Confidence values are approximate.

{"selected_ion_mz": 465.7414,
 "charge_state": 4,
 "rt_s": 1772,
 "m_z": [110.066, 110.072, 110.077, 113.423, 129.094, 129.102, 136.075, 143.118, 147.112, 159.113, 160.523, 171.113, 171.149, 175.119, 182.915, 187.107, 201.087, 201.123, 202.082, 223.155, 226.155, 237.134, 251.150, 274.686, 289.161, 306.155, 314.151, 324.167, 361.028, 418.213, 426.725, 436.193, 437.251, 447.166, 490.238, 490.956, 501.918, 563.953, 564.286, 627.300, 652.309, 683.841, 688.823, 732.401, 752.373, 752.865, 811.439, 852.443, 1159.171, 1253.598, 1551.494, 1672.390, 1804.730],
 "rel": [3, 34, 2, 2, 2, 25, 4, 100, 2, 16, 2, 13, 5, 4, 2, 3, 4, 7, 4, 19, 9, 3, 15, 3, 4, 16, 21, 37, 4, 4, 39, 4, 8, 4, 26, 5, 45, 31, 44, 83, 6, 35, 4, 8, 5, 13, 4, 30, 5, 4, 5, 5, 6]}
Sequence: GISVHISNAEPKHNSNR (firm, 99%)
PTMs: none
Mass error: -1.8 ppm
Protein: TAR DNA-binding protein 43 (TARDBP, Q13148)
Observed mass: 1858.936 Da
Order not fixed by the main ion series: G1-I2, S3-V4, S7-E10, P11-K12, N14-S15
Fragment assignments: 175.119 is y(1)+ +R, 289.161 is y(2)+ +N, 490.238 is y(4)+ +NS, 627.300 is y(5)+ +H, 314.151 is y(5)++, 852.443 is y(7)+ +PK, 426.725 is y(7)++, 1253.598 is y(11)+, 683.841 is y(12)++ +I, 752.373 is y(13)++ +H, 501.918 is y(13)+++, 563.953 is y(15)+++ +SV, 171.113 is b(2)+ +GI, 418.213 is y(7)-NH3++, 143.118 is a(2)+, 159.113 is int(SV-CO), 187.107 is int(SV), 201.087 is int(AE), 201.123 is int(IS), 202.082 is int(SN), 223.155 is int(HI-CO), 226.155 is int(PK), 237.134 is int(VH), 251.150 is int(HI), 306.155 is int(SVH-H2O), 324.167 is int(SVH), 437.251 is int(ISVH), 564.286 is int(PKHNS), 110.072 is immonium H

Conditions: Source species: Homo sapiens. Cleavage enzyme: trypsin. Which fragmentation method? HCD.